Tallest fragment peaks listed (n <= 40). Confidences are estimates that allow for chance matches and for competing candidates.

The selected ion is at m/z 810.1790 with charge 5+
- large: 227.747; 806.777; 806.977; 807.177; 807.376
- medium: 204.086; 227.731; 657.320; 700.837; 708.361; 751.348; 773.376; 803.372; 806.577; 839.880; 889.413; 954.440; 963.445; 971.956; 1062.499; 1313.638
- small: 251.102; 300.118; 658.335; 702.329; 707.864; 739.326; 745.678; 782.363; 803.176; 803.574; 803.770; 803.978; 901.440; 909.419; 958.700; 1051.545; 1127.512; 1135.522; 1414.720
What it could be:
1) QSPDHPTVGAGMLHITENGPTEVDYSPSDIQDSSLSHK (low)
Matched peaks: 300.118 [int SPD], 657.320 [y12^2], 700.837 [y13^2], 702.329 [y19^3], 773.376 [y7], 782.363 [y14^2], 806.577 [p-H2O^5], 806.777 [p-NH3^5], 806.977 [p-NH3^5 isotope], 807.177 [p-NH3^5 2nd isotope], 807.376 [p-NH3^5 3rd isotope], 839.880 [y15^2], 889.413 [y16^2], 901.440 [y8], 963.445 [b19-NH3^2], 971.956 [b19^2], 1062.499 [y30^3], 1135.522 [b22^2], 1313.638 [y12]

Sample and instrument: For digestion, trypsin was used. The data were collected using HCD fragmentation.